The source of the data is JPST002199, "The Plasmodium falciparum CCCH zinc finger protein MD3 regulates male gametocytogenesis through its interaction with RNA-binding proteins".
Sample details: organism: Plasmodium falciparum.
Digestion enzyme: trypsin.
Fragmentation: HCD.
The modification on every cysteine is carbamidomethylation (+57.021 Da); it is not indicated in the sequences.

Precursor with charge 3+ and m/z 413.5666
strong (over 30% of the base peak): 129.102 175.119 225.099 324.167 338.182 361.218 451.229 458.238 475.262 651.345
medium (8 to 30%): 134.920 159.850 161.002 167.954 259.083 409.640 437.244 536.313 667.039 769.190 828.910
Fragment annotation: 175.119 = y1; 361.218 = y3; 475.262 = y4; 338.182 = b3; 536.313 = b5; 651.345 = b6; 458.238 = y4-NH3; 225.099 = int SH; 324.167 = int SHV; 451.229 = int HVVD
Proposed sequence: ISHVVDINSVR
Assignment confidence: secure
Chemical formula: C53H91N17O17 | Monoisotopic mass: 1237.6779 Da | Precursor error: +0.1 ppm | Explained intensity: 66% | Bonds covered: 6 of 10 | Measured neutral mass: 1237.678 Da | Order not fixed by the main ion series: I1-H3, S9-V10